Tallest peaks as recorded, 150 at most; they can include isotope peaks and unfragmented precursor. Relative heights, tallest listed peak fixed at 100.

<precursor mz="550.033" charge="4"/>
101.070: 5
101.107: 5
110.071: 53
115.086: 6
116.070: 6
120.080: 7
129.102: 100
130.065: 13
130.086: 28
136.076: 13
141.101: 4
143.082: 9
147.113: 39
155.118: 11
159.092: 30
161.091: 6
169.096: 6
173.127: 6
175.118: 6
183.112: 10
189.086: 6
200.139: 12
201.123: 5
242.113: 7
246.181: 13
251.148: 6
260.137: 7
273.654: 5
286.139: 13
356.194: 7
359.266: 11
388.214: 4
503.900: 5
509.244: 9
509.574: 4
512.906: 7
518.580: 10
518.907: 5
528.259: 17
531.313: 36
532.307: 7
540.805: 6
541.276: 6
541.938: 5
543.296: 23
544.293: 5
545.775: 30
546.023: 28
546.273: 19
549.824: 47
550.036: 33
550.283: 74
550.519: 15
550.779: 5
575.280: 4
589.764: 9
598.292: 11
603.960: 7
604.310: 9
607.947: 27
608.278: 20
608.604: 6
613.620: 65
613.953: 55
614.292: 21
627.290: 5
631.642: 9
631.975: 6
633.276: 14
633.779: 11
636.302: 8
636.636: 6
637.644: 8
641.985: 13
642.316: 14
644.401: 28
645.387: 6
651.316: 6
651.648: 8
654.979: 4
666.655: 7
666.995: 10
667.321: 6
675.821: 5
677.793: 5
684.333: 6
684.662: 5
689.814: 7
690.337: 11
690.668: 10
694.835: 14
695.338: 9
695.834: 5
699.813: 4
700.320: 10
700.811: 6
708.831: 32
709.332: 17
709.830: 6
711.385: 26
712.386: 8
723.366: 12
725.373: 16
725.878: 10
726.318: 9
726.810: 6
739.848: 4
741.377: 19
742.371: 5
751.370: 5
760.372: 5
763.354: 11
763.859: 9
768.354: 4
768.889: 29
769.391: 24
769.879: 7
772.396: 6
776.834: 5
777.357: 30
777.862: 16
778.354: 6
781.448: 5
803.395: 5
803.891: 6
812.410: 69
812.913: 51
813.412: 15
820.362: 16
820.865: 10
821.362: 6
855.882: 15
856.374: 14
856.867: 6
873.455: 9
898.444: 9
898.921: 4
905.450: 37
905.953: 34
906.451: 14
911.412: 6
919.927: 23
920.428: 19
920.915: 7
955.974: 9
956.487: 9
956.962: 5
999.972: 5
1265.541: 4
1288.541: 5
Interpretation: KASTWSSGERYYHLGDIVK - 0.99
PTMs: none
Calculated monoisotopic mass: 2196.0964 Da
Explained intensity: 57%
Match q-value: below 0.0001
Protein: Alpha-N-acetylglucosaminidase (Amuc_1220, B2URG0)
Residues: 507-525
Ion assignments: 101.11 (a1); 110.07 (Imm-H); 129.10 (y1-H2O); 130.09 (y1-NH3); 136.08 (Imm-Y); 147.11 (y1); 159.09 (Imm-W); 161.09 (int(ST-CO)); 183.11 (b2-NH3); 189.09 (int(ST)); 200.14 (b2); 246.18 (y2); 251.15 (int(HL)); 286.14 (int(LGD)); 359.27 (y3); 388.21 (b4); 518.58 (b13^3); 531.31 (y5); 541.94 (y14^3); 545.78 (b10^2); 546.27 (b10^2 13C); 575.28 (b15^3); 603.96 (y15^3); 613.62 (b16^3); 613.95 (b16^3 13C); 614.29 (b16^3 13C2); 627.29 (b11^2); 637.64 (y16^3); 644.40 (y6); 651.32 (b17^3); 651.65 (b17^3 13C); 666.66 (y17^3); 667.00 (y17^3 13C); 684.33 (b18^3); 684.66 (b18^3 13C); 690.34 (y18^3); 690.67 (y18^3 13C); 699.81 (b12-H2O^2); 700.32 (b12-NH3^2); 708.83 (b12^2); 709.33 (b12^2 13C); 709.83 (b12^2 13C2); 725.37 (y12^2); 725.88 (y12^2 13C); 760.37 (y13-NH3^2); 768.35 (b13-H2O^2); 768.89 (y13^2); 769.39 (y13^2 13C); 777.36 (b13^2); 777.86 (b13^2 13C); 781.45 (y7); 803.40 (y14-H2O^2); 803.89 (y14-NH3^2); 812.41 (y14^2); 812.91 (y14^2 13C); 813.41 (y14^2 13C2); 905.45 (y15^2); 905.95 (y15^2 13C); 906.45 (y15^2 13C2); 911.41 (b16-NH3^2); 919.93 (b16^2); 920.43 (b16^2 13C); 955.97 (y16^2)

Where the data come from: Species: Akkermansia muciniphila ATCC BAA-835. Peptides were generated by digestion with trypsin. Which instrument and fragmentation? Orbitrap Exploris 480 and HCD.